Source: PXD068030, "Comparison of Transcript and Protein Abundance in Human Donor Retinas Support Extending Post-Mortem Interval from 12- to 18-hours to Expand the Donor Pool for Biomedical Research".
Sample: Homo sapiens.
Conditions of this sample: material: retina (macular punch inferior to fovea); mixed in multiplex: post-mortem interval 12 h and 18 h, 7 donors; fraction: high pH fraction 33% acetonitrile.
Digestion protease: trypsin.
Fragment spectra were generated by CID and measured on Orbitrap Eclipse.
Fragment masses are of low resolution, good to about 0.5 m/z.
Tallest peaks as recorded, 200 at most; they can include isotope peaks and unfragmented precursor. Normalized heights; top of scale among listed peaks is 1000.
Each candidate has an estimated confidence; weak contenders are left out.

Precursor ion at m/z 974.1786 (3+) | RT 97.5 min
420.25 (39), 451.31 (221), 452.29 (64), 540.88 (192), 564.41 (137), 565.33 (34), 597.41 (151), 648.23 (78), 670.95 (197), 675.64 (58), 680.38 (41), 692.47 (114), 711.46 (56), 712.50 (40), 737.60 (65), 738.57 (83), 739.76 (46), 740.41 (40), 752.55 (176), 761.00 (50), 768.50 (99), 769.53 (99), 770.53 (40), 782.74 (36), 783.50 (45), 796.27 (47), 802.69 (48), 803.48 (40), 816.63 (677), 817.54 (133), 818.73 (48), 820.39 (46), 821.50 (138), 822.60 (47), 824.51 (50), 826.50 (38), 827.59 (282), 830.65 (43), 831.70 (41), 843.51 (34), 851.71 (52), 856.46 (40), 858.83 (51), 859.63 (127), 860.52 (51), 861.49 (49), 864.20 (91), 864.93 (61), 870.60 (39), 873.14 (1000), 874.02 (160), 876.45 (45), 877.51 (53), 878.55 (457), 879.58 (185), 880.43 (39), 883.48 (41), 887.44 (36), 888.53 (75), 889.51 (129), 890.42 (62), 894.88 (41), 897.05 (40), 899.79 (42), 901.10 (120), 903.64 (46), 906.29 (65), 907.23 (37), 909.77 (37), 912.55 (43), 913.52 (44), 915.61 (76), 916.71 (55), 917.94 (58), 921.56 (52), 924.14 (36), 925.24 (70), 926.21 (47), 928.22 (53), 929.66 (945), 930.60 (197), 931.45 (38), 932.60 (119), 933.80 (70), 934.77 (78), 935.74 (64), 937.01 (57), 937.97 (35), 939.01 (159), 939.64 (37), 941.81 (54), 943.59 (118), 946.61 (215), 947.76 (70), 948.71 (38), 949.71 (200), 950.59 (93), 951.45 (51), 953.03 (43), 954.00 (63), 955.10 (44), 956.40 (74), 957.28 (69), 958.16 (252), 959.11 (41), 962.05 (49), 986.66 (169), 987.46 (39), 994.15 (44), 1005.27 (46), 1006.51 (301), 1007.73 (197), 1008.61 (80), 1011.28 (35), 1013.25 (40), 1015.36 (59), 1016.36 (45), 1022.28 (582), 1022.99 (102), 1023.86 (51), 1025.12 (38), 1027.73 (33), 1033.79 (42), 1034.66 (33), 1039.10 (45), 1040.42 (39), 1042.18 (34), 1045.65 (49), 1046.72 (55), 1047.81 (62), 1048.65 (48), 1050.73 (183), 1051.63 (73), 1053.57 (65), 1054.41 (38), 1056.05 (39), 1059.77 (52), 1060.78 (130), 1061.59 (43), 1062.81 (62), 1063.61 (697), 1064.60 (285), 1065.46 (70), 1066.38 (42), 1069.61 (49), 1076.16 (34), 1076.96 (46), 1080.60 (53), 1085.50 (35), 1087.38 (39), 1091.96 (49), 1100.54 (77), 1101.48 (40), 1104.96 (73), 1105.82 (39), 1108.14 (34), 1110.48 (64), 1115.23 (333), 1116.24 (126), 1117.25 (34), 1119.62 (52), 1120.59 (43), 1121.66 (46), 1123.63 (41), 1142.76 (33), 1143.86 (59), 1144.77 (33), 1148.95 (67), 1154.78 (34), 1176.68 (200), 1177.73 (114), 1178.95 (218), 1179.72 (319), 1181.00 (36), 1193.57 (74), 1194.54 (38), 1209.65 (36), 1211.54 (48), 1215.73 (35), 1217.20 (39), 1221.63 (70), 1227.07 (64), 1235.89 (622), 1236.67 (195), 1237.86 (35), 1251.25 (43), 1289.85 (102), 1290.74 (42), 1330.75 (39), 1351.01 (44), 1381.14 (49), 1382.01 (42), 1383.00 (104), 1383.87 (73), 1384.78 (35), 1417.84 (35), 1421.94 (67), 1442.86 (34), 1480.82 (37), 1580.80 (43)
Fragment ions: [(420.25, "b1+"), (451.31, "y1+"), (452.29, "y1+ isotope"), (540.88, "b6++"), (564.41, "y2+"), (565.33, "y2+ isotope"), (597.41, "b7++"), (670.95, "b8++"), (692.47, "y3+"), (752.55, "b9++"), (796.27, "b4+"), (816.63, "b10++"), (821.50, "y4+"), (822.60, "y4+ isotope"), (873.14, "b11++"), (878.55, "y5+"), (879.58, "y5+ isotope"), (929.66, "b12++"), (932.60, "y6-NH3+"), (958.16, "b13++"), (986.66, "b14++"), (1006.51, "y7+"), (1022.28, "b15++"), (1050.73, "b16++"), (1063.61, "y8+"), (1064.60, "y8+ isotope"), (1115.23, "b17++"), (1176.68, "y9+"), (1177.73, "y9+ isotope"), (1178.95, "b18++"), (1193.57, "b7+"), (1194.54, "b7+ isotope"), (1235.89, "b19++"), (1289.85, "y10+"), (1290.74, "y10+ isotope"), (1417.84, "y11+")]
Candidate sequences:
* (tmtpro)-DEC(cam)SFHIFYQLLGGAGEQLK(tmtpro), probability 99%
Calculated mass: 2919.5086 Da
Share of listed intensity explained: 47%
From protein: Myosin-14 (MYH14, Q7Z406)
Residues: 297-316
Taxon: Homo sapiens
Order not shown by the fragments: E2-S4, F5-H6